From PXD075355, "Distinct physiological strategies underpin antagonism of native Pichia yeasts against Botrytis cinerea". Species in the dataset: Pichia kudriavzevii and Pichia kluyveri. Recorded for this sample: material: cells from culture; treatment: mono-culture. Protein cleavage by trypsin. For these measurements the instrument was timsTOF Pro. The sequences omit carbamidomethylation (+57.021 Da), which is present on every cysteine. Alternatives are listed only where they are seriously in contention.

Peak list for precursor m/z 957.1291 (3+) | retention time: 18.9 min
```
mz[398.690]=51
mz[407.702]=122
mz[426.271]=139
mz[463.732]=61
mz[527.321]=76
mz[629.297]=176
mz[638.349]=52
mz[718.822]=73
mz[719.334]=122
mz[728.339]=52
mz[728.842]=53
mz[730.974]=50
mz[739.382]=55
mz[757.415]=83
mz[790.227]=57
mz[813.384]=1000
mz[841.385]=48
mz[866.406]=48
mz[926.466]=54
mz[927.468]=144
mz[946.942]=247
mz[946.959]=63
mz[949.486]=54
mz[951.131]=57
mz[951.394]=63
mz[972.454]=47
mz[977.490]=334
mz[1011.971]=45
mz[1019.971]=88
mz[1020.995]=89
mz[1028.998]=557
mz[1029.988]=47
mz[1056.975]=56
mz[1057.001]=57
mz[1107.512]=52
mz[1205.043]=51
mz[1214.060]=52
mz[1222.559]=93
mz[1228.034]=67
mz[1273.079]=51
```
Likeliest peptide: NIVVTETGYPNGGIQN(deam)GNNIPSPDNQR (40%); or NIVVTETGYPN(deam)GGIQNGNNIPSPDNQR (30%); or NIVVTETGYPNGGIQ(deam)NGNNIPSPDNQR (5%); or something else (25%)
Observed mass: 2868.365 Da
Fragment annotation (best match): 813.384: y7, 977.490: b9, 946.942: y18++, 629.297: y5, 426.271: b4, 719.334: y13-NH3++, 1222.559: y23++, 1019.971: y19-NH3++, 757.415: b7, 527.321: b5, 718.822: y13-H2O++, 463.732: y8++, 951.131: p-H2O+++, 1057.001: y20++, 926.466: y8, 638.349: b6-H2O, 1214.060: y23-NH3++, 1107.512: y21++, 398.690: y7-NH3++, 841.385: y16++